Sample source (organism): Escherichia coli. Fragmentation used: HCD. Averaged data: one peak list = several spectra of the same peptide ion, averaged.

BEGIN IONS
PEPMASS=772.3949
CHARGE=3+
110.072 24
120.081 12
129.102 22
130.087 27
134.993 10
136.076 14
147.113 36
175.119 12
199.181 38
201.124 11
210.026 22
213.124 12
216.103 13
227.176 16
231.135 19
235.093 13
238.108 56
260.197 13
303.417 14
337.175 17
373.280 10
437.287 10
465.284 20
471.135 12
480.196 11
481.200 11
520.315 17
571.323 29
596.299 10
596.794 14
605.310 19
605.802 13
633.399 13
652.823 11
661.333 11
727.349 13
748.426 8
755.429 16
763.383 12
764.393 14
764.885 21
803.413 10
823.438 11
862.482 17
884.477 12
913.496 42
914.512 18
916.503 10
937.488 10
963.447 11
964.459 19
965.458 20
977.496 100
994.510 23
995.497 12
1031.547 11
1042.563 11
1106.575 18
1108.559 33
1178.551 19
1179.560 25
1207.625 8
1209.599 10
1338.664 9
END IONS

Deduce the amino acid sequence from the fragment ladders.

Neutral mass 2314.163 Da (precursor m/z 772.3949, 3+).

y-ion ladder, read starting at the C-terminus, from H2O plus a proton (19.018):
y1 147.113: +128.095 = K
y2 260.197: +113.084 = L/I
y3 373.280: +113.083 = L/I
y4 520.315: +147.035 = M(+15.99)
y5 633.399: +113.084 = L/I
y6 748.426: +115.027 = D
y8 977.496: +229.070 = tentatively D + N, order unknown
y9 1106.575: +129.079 = L/I(+15.99)
y10 1207.625: +101.050 = T
From the final y ion to the full peptide (MH+): 1107.55 = a stretch that the mass alone does not identify

With a proton (1.007) as the starting point, the b ladder from the N-terminus reads:
b2 227.176: +226.169 = tentatively L/I + L/I
b4 465.284: +238.108 = tentatively H + T, order unknown
b(n) 823.438: +358.154 = a stretch that the mass alone does not identify
b(n) 937.488: +114.050 = N
b(n) 994.510: +57.022 = G
b(n) 1108.559: +114.049 = N
b(n) 1209.599: +101.040 = T
b(n) 1338.664: +129.065 = L/I(+15.99)

That gives [226.169 Da][238.108 Da][358.154 Da]NGNTL(+15.99)[229.070 Da]DLM(+15.99)LLK; these steps do not settle the rest. Mass does not tell L from I, so L stands for either.

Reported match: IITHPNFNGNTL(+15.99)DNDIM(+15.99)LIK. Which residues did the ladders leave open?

II accounts for the 226.169 gap (calc. 226.168).
TH accounts for the 238.108 gap (calc. 238.107).
PNF accounts for the 358.154 gap (calc. 358.164).
DN accounts for the 229.070 gap (calc. 229.070).
Total: 2314.163 Da calculated, 2314.163 Da from the precursor.

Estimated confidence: 99%
Explained peaks: 977.50 y8, 913.50 y8-CH4SO, 199.18 a2, 147.11 y1, 1108.56 b10, 130.09 y1-NH3, 110.07 immonium H, 994.51 b9, 129.10 y1-H2O, 465.28 b4, 605.31 b11++, 231.14 int. TL(+15.99), 914.51 y8-CH4SO isotope, 1106.58 y9, 520.32 y4, 227.18 b2, 596.79 b11-NH3++, 727.35 b13++, 605.80 b11++ isotope, 633.40 y5, 260.20 y2, 995.50 b9 isotope, 213.12 int. TL(+15.99)-H2O, 120.08 immonium F, 823.44 b7, 652.82 y11-NH3++, 661.33 y11++, 963.45 b17-NH3++, 1042.56 y9-CH4SO, 937.49 b8, 373.28 y3, 596.30 b11-H2O++, 1209.60 b11, 437.29 a4, 1338.66 b12, 1207.63 y10, 748.43 y6